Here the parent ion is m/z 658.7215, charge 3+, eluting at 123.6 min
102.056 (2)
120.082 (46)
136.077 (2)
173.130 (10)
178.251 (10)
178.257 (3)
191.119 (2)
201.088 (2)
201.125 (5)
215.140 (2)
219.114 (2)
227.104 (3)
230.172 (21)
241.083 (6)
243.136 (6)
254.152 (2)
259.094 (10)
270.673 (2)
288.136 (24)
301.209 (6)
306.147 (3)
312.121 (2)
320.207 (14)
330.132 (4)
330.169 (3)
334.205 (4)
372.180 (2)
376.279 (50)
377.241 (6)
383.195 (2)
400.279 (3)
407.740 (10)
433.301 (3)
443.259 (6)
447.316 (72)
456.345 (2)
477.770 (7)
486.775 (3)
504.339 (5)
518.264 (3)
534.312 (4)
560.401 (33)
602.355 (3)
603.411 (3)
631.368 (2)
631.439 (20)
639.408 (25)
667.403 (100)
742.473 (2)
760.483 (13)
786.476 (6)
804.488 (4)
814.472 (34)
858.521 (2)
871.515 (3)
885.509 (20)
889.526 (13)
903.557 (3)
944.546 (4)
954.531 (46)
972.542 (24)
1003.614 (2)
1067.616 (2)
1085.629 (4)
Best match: [+229.1629]-AVN[-17.0265]AVFASIEEALAK[+229.1629] - likely, 70%
Neutral mass: 1973.143 Da
Ions assigned:
102.056 (2) <immonium E>
120.082 (46) <immonium F>
136.077 (2) <unassigned>
173.130 (10) <internal SI-CO>
178.251 (10) <unassigned>
178.257 (3) <unassigned>
191.119 (2) <internal FA-CO>
201.088 (2) <internal EA>
201.125 (5) <internal SI>
215.140 (2) <internal IE-CO>
219.114 (2) <internal FA>
227.104 (3) <unassigned>
230.172 (21) <tag ion>
241.083 (6) <internal EE-H2O>
243.136 (6) <internal IE>
254.152 (2) <unassigned>
259.094 (10) <internal EE>
270.673 (2) <unassigned>
288.136 (24) <internal FAS-H2O>
301.209 (6) <b1>
306.147 (3) <internal FAS>
312.121 (2) <internal EEA-H2O>
320.207 (14) <unassigned>
330.132 (4) <internal EEA>
330.169 (3) <internal SIE>
334.205 (4) <unassigned>
372.180 (2) <internal IEE>
376.279 (50) <y1>
377.241 (6) <unassigned>
383.195 (2) <unassigned>
400.279 (3) <b2>
407.740 (10) <unassigned>
433.301 (3) <unassigned>
443.259 (6) <unassigned>
447.316 (72) <y2>
456.345 (2) <unassigned>
477.770 (7) <unassigned>
486.775 (3) <unassigned>
504.339 (5) <unassigned>
518.264 (3) <unassigned>
534.312 (4) <unassigned>
560.401 (33) <y3>
602.355 (3) <unassigned>
603.411 (3) <unassigned>
631.368 (2) <unassigned>
631.439 (20) <y4>
639.408 (25) <a5>
667.403 (100) <b5>
742.473 (2) <y5-H2O>
760.483 (13) <y5>
786.476 (6) <a6>
804.488 (4) <unassigned>
814.472 (34) <b6>
858.521 (2) <unassigned>
871.515 (3) <y6-H2O>
885.509 (20) <b7>
889.526 (13) <y6>
903.557 (3) <unassigned>
944.546 (4) <a8>
954.531 (46) <b8-H2O>
972.542 (24) <b8>
1003.614 (2) <unassigned>
1067.616 (2) <b9-H2O>
1085.629 (4) <b9>

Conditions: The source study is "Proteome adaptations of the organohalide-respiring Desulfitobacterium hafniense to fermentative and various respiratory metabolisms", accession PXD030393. The sample material stems from Desulfitobacterium hafniense DCB-2. Sample conditions: strain: DCB-2; material: cells; extract: OFF-Gel peptide fraction; fraction: 02. Enzyme used for proteolysis: trypsin. Acquisition: HCD on Orbitrap Fusion Lumos.